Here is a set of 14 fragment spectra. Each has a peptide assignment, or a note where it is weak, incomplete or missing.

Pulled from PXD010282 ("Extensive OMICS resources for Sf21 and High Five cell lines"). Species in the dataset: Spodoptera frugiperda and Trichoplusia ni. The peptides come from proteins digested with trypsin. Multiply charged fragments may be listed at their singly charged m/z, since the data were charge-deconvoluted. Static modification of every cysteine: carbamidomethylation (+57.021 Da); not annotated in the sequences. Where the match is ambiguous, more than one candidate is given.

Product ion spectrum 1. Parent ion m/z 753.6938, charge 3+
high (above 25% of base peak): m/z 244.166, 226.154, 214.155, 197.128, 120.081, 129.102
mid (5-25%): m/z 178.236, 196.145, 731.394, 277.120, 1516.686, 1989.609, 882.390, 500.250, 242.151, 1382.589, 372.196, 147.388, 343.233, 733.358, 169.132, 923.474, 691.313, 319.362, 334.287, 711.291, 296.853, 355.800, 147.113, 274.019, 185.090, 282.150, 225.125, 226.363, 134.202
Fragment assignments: 147.11: y(1) +K | 244.17: y(2) +P | 343.23: y(3) +V | 731.39: y(7) | 242.15: b(2) +QL | 129.10: y(1)-H2O | 226.15: y(2)-H2O | 225.13: b(2)-NH3 | 372.20: b(3)-NH3 | 500.25: b(4)-H2O | 691.31: b(12)-H2O 2+ | 214.16: a(2) | 169.13: internal PV-CO | 197.13: internal PV | 277.12: internal FE | 120.08: imm(F)
Candidate sequences: {"QLFEPKPVDDDDETDATVPK": "90%"}
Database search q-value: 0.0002 | Order not shown by the fragments: Q1-L2, F3-E13, T14-T17

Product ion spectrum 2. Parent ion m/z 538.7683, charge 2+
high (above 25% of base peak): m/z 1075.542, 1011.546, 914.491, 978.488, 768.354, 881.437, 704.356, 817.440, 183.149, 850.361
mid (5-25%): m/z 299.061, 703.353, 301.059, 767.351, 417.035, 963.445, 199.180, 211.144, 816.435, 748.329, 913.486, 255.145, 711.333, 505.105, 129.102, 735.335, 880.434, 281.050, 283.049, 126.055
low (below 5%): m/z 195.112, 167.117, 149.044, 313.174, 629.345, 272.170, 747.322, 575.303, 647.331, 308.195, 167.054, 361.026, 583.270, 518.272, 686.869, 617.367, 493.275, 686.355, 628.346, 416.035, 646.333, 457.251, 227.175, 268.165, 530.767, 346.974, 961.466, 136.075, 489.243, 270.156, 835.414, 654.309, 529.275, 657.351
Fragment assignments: 575.30: y(5) | 735.34: y(6) +C | 850.36: y(7) +D | 963.45: y(8) +L | 227.18: b(2) +IL | 129.10: y(1)-H2O | 199.18: a(2)
Candidate sequences: {"ILDCGLEEK": "90%"}
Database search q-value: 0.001 | Order not shown by the fragments: G5-K9

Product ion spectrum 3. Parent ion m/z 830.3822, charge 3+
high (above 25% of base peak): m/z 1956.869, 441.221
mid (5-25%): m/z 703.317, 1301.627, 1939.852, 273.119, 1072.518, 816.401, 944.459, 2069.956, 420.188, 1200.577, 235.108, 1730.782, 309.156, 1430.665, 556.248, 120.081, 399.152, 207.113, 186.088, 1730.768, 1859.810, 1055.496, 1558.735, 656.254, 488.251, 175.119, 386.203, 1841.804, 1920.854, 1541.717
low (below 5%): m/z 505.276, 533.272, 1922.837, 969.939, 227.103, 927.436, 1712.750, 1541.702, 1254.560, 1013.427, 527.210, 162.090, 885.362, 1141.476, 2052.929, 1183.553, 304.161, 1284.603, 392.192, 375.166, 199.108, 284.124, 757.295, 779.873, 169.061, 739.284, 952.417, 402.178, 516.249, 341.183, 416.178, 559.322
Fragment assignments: 175.12: y(1) +R | 304.16: y(2) +E | 441.22: y(3) +H | 556.25: y(4) +D | 703.32: y(5) +F | 944.46: y(7) +QI | 1072.52: y(8) +Q | 1200.58: y(9) +Q | 1301.63: y(10) +T | 1430.67: y(11) +E | 1558.74: y(12) +Q | 779.87: y(12) 2+ | 1730.77: y(14) +GD | 1859.81: y(15) +E | 1956.87: y(16) +P | 2069.96: y(17) +L | 235.11: b(2) +FS | 420.19: b(4) +GQ | 533.27: b(5) +L | 927.44: y(7)-NH3 | 1055.50: y(8)-NH3 | 1183.55: y(9)-NH3 | 1284.60: y(10)-NH3 | 1541.70: y(12)-NH3 | 1712.75: y(14)-H2O | 1841.80: y(15)-H2O | 1939.85: y(16)-NH3 | 969.94: y(16)-H2O 2+ | 2052.93: y(17)-NH3 | 402.18: b(4)-H2O | 516.25: b(5)-NH3 | 207.11: a(2) | 392.19: a(4) | 505.28: a(5) | 186.09: internal GQ | 199.11: internal PE-CO | 227.10: internal PE | 273.12: internal SGQ | 284.12: internal PEG | 386.20: internal SGQL | 399.15: internal PEGD | 527.21: internal PEGDQ | 656.25: internal PEGDQE | 120.08: imm(F)
Candidate sequences: {"FSGQLPEGDQETQQQIFDHER": "99%"}
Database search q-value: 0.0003 | Order not shown by the fragments: F1-S2, G3-Q4, G8-D9, Q15-I16

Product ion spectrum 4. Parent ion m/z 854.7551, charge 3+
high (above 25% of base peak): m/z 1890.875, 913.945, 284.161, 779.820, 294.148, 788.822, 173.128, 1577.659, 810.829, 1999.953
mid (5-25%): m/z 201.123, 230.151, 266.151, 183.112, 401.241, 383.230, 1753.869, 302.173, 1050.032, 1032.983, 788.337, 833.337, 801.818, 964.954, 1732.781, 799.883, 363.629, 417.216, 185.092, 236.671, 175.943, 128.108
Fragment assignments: 294.15: y(2) +M(+15.99)K | 1890.88: y(17) | 201.12: b(2) +VT | 302.17: b(3) +T | 401.24: b(4) +V | 230.15: y(2)-CH4SO | 183.11: b(2)-H2O | 284.16: b(3)-H2O | 383.23: b(4)-H2O | 173.13: a(2)
Candidate sequences: {"VTTVVATPGQGPDRPQEVSYADM(+15.99)K": "60%"}

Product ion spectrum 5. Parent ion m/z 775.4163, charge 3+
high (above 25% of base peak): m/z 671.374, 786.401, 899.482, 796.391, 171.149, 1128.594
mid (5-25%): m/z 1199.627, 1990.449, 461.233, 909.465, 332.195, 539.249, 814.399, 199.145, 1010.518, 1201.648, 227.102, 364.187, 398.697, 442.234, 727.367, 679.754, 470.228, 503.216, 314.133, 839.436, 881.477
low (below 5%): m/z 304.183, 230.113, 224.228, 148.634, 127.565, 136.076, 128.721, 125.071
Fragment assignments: 332.20: y(3) +NAK | 461.23: y(4) +E | 671.37: y(6) +PI | 786.40: y(7) +D | 899.48: y(8) +I | 1128.59: y(10) +TQ | 1199.63: y(11) +A | 199.15: b(2) +VV | 881.48: y(8)-H2O | 1010.52: y(9)-NH3 | 171.15: a(2) | 227.10: internal PE | 230.11: internal TQ | 314.13: internal PES | 470.23: internal PESGV
Candidate sequences: {"VVPESGVSVASIATQIDPIENAK": "90%"}
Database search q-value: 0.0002 | Order not shown by the fragments: P3-I12, T14-Q15, P18-I19, N21-K23

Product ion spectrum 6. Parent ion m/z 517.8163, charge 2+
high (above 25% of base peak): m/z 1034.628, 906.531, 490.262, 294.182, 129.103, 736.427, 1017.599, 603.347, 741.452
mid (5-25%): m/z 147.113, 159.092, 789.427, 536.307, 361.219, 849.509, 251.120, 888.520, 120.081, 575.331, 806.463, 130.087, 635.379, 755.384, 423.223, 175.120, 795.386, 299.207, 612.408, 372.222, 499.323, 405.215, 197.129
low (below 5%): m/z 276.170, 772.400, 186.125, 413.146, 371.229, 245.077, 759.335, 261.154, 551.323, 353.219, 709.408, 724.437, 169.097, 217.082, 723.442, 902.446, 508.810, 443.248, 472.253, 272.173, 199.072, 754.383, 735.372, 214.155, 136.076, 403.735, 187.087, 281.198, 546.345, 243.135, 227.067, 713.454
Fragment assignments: 147.11: y(1) +K | 294.18: y(2) +F | 423.22: y(3) +E | 536.31: y(4) +L | 635.38: y(5) +V | 736.43: y(6) +T | 849.51: y(7) +I | 906.53: y(8) +G | 186.13: b(2) +KG | 299.21: b(3) +I | 499.32: b(5) +TV | 612.41: b(6) +L | 741.45: b(7) +E | 371.23: b(7) 2+ | 888.52: b(8) +F | 129.10: y(1)-H2O | 130.09: y(1)-NH3 | 276.17: y(2)-H2O | 405.22: y(3)-H2O | 169.10: b(2)-NH3 | 281.20: b(3)-H2O | 723.44: b(7)-H2O | 713.45: a(7) | 508.81: parent-H2O 2+ | 1034.63: parent | 243.14: internal LE | 443.25: internal TVLE | 120.08: imm(F)
Candidate sequences: {"KGITVLEFK": "99%"}
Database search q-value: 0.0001 | Order not shown by the fragments: none

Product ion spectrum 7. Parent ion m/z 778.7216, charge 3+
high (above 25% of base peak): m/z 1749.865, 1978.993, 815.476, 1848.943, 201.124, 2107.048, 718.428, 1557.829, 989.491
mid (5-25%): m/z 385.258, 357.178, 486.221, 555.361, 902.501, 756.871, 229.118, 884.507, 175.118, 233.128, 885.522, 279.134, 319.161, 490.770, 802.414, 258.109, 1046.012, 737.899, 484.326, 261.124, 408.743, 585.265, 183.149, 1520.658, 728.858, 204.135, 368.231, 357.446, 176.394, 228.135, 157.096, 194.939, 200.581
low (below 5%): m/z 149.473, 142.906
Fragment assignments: 175.12: y(1) +R | 385.26: y(3) +PL | 484.33: y(4) +V | 555.36: y(5) +A | 718.43: y(6) +Y | 815.48: y(7) +P | 902.50: y(8) +S | 1749.87: y(14) | 1848.94: y(15) +V | 989.49: y(16) 2+ +E | 229.12: b(2) +DL | 357.18: b(3) +Q | 486.22: b(4) +E | 368.23: y(3)-NH3 | 884.51: y(8)-H2O | 728.86: y(12)-NH3 2+ | 201.12: a(2) | 233.13: internal PY-CO | 258.11: internal QE | 261.12: internal PY
Candidate sequences: {"DLQEVFERDWNSPYAVPLR": "99%"}
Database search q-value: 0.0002 | Order not shown by the fragments: D1-L2, F6-N11, P17-L18

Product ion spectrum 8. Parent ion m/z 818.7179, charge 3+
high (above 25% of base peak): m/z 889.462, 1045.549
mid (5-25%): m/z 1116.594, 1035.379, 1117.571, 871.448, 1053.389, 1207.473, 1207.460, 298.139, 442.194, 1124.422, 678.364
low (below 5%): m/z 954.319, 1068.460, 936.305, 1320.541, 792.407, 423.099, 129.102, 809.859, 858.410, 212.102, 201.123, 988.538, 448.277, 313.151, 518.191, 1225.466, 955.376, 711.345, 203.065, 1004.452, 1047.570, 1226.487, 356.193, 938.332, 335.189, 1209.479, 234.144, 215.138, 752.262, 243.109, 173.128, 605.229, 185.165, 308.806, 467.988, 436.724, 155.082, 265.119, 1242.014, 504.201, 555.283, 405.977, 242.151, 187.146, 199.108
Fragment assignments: 234.14: y(2) +SK | 335.19: y(3) +T | 448.28: y(4) +L | 678.36: y(6) +TE | 792.41: y(7) +N | 889.46: y(8) +P | 988.54: y(9) +V | 1045.55: y(10) +G | 1116.59: y(11) +A | 203.07: b(2) +DS | 605.23: b(5) +LEC | 752.26: b(6) +M(+15.99) | 954.32: b(8) +DS | 1053.39: b(9) +V | 1124.42: b(10) +A | 1225.47: b(11) +T | 129.10: y(1)-H2O | 871.45: y(8)-H2O | 436.72: y(8)-NH3 2+ | 298.14: b(3)-H2O | 936.31: b(8)-H2O | 1035.38: b(9)-H2O | 1207.46: b(11)-H2O | 1320.54: b(12)-H2O | 173.13: internal SL-CO | 187.15: internal TL-CO | 201.12: internal SL | 212.10: internal PN | 215.14: internal TL | 242.15: internal LAG | 313.15: internal PNT | 423.10: internal CM(+15.99)D | 442.19: internal PNTE
Candidate sequences: {"DSLECM(+15.99)DSVATLAGVPNTELTSK": "99%"}
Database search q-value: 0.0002 | Order not shown by the fragments: D1-S2, L3-C5, D7-S8, T18-E19, S22-K23

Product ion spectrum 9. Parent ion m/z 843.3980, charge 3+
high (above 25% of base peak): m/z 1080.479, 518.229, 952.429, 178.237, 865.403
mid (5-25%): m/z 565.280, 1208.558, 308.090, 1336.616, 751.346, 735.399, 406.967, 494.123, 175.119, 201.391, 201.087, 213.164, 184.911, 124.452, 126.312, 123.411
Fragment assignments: 175.12: y(1) +R | 565.28: y(5) | 751.35: y(6) +W | 865.40: y(8) +GG | 952.43: y(9) +S | 1080.48: y(11) +GA | 1208.56: y(13) +GA | 1336.62: y(15) +GA | 735.40: b(8) | 201.09: internal AE
Candidate sequences: {"TSGPPPVVAEAGEGAGAGASGGWGFGER": "90%"}
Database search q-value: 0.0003 | Order not shown by the fragments: T1-V8, A9-E13, G14-A15, G16-A17, G18-A19, G24-E27

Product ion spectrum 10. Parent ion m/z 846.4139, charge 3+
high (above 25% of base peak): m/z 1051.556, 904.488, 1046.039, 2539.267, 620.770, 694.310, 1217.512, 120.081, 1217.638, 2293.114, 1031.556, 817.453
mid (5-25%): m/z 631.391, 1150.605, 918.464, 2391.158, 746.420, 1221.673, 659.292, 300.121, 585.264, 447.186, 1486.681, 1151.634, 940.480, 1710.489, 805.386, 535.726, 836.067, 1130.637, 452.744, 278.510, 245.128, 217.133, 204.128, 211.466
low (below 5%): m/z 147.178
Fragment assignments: 631.39: y(5) | 746.42: y(6) +D | 817.45: y(7) +A | 904.49: y(8) +S | 452.74: y(8) 2+ | 1051.56: y(9) +F | 1150.61: y(10) +V | 1221.67: y(11) +A | 1046.04: y(19) 2+ | 2293.11: y(21) +SD | 245.13: b(2) +FP | 447.19: b(4) +SD | 1217.51: b(11) | 694.31: b(13) 2+ +VA | 1486.68: b(14) +V | 2391.16: b(22) | 217.13: a(2) | 300.12: internal PSD | 120.08: imm(F)
Candidate sequences: {"FPSDPDDRSEAVAVFSADTLNRK": "99%"}
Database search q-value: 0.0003 | Order not shown by the fragments: F1-P2, S3-D4, P5-A11, T19-R22

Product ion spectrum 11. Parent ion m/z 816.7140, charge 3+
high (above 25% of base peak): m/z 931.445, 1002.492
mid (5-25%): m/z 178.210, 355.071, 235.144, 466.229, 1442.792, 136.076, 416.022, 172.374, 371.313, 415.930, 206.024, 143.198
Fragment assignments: 931.45: y(8) | 466.23: y(8) 2+ | 1002.49: y(9) +A | 235.14: a(2) | 136.08: imm(Y)
Candidate sequences: {"VYPEGENNQSTNIAPQEQSNTK": "60%"}

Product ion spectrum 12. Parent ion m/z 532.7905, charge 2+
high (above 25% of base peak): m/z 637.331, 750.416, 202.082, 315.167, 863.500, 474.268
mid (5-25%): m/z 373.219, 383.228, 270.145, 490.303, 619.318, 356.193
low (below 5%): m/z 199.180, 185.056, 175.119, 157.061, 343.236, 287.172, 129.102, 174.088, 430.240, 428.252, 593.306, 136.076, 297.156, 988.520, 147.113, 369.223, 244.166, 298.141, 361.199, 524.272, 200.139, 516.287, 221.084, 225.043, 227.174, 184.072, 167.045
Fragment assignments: 175.12: y(1) +R | 373.22: y(3) +PT | 474.27: y(4) +T | 637.33: y(5) +Y | 750.42: y(6) +L | 863.50: y(7) +L | 202.08: b(2) +SN | 315.17: b(3) +L | 428.25: b(4) +L | 356.19: y(3)-NH3 | 619.32: y(5)-H2O | 184.07: b(2)-H2O | 185.06: b(2)-NH3 | 297.16: b(3)-H2O | 298.14: b(3)-NH3 | 174.09: a(2) | 287.17: a(3) | 524.27: parent-NH3 2+ | 199.18: internal LL-CO | 227.17: internal LL | 136.08: imm(Y)
Candidate sequences: {"SNLLYTPTR": "99%"}
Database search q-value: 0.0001 | Order not shown by the fragments: S1-N2, P7-T8

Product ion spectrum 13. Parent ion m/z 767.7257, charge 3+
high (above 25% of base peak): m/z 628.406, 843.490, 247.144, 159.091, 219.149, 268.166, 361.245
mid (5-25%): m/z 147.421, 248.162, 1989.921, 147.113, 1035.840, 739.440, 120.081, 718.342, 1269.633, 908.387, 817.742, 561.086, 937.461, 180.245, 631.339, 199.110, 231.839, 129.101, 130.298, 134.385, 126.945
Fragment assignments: 147.11: y(1) +K | 248.16: y(2) +T | 361.25: y(3) +I | 628.41: y(6) +PAV | 843.49: y(8) +SQ | 247.14: b(2) +VF | 129.10: y(1)-H2O | 739.44: y(7)-NH3 | 219.15: a(2) | 268.17: internal PAV | 120.08: imm(F) | 159.09: imm(W)
Candidate sequences: {"VFVQAGQQNADNWSQPAVITK": "90%"}
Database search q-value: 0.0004 | Order not shown by the fragments: V1-F2, V3-W13, S14-Q15, P16-V18

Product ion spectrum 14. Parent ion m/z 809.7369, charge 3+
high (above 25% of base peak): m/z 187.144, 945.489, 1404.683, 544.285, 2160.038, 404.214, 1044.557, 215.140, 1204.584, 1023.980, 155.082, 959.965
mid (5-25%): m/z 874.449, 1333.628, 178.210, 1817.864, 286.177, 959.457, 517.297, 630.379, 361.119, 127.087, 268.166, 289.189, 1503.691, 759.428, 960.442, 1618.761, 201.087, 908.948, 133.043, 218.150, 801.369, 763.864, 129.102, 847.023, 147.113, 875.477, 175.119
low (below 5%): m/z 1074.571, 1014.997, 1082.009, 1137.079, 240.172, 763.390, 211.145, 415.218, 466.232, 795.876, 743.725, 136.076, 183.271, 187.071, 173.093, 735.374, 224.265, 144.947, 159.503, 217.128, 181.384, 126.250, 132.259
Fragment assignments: 175.12: y(1) +R | 544.29: y(5) | 959.46: y(16) 2+ | 1023.98: y(17) 2+ +E | 2160.04: y(18) +I | 155.08: b(2) +GP | 268.17: b(3) +I | 127.09: a(2) | 240.17: a(3) | 136.08: imm(Y) | 959.97: y(16) 2+ isotope
Candidate sequences: {"GPIIETYQGFIETYRDPSGQR": "90%"}
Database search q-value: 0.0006 | Order not shown by the fragments: G1-P2, T6-D16, P17-Q20